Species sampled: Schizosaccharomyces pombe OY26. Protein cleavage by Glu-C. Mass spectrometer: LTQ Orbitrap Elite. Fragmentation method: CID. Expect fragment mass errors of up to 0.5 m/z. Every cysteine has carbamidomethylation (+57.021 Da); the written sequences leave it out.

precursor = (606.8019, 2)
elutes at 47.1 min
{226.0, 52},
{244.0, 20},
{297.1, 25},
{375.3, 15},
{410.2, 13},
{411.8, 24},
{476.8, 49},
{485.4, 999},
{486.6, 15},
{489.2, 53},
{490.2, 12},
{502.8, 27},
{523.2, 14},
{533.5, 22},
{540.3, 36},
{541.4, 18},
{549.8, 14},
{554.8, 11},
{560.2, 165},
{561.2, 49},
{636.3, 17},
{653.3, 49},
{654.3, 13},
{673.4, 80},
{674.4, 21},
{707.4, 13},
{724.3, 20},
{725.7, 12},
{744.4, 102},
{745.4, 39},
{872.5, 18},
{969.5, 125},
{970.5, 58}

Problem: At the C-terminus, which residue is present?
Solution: Residue: glutamate (E).

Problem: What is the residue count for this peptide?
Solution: The peptide is 11 residues long.

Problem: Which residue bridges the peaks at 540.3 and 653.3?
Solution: The spacing of 113.0 matches leucine or isoleucine (L/I), whose residue mass is 113.1.

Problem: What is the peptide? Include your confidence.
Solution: NEPQAIANARE
Posterior probability: 99%

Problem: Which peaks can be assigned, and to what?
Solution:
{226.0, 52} [b2-H2O],
{244.0, 20} [b2],
{297.1, 25} [?],
{375.3, 15} [?],
{410.2, 13} [?],
{411.8, 24} [?],
{476.8, 49} [?],
{485.4, 999} [y9^2],
{486.6, 15} [?],
{489.2, 53} [y4],
{490.2, 12} [y4 iso1],
{502.8, 27} [?],
{523.2, 14} [b5-NH3],
{533.5, 22} [?],
{540.3, 36} [b5],
{541.4, 18} [b5 iso1],
{549.8, 14} [?],
{554.8, 11} [?],
{560.2, 165} [y5],
{561.2, 49} [y5 iso1],
{636.3, 17} [b6-NH3],
{653.3, 49} [b6],
{654.3, 13} [b6 iso1],
{673.4, 80} [y6],
{674.4, 21} [y6 iso1],
{707.4, 13} [?],
{724.3, 20} [b7],
{725.7, 12} [?],
{744.4, 102} [y7],
{745.4, 39} [y7 iso1],
{872.5, 18} [?],
{969.5, 125} [y9],
{970.5, 58} [y9 iso1]

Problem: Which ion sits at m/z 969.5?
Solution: The ion at m/z 969.5 is y9, corresponding to the last 9 residues (PQAIANARE), charge 1+.

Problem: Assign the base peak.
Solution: m/z 485.4: y9^2, the last 9 residues (PQAIANARE), charge 2+.

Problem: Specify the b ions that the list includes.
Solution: b2, b5, b6 and b7.